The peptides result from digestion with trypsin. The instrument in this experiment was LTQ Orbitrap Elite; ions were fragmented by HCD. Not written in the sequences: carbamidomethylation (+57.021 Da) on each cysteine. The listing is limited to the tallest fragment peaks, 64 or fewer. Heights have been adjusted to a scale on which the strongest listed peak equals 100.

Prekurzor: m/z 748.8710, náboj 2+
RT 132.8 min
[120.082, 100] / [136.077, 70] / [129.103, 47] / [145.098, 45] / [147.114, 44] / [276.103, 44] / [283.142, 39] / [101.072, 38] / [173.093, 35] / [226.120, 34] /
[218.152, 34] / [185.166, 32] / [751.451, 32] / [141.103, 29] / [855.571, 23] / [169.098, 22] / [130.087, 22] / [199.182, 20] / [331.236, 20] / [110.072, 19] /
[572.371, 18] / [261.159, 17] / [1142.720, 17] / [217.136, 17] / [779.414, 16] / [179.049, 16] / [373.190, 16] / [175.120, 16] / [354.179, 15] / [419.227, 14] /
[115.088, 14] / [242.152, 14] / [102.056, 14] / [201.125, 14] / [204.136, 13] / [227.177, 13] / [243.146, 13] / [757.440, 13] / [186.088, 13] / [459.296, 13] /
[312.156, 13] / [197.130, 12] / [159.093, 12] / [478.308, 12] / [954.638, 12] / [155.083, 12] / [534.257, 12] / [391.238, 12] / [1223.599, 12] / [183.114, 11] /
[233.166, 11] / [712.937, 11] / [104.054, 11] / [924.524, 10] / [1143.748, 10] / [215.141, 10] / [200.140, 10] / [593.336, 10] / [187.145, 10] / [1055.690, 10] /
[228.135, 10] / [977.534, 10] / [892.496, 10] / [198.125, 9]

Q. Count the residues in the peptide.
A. The peptide is 13 residues long.

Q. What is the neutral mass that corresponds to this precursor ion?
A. 1495.727 Da; that is (m/z − 1.00728) times 2.

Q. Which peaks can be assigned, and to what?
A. 147.114: y1 +K, 218.152: y2 +A, 331.236: y3 +I, 478.308: y4 +F, 593.336: y5 +D, 779.414: y6 +W, 892.496: y7 +L, 1223.599: y10 +SDE, 173.093: b2 +TA, 129.103: y1-H2O, 130.087: y1-NH3, 200.140: y2-H2O, 201.125: y2-NH3, 155.083: b2-H2O, 145.098: a2, 102.056: imm(E), 120.082: imm(F), 159.093: imm(W)

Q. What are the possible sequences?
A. TATSDELWDFIAK 99%
Probable co-eluting peptide: APGQSTVGLLIQLAK, 2+, precursor 748.45. Ions: 169.098: b2, 226.120: b3, 354.179: b4, 459.296: y4, 855.571: y8, 924.524: b10, 954.638: y9, 1055.690: y10, 1142.720: y11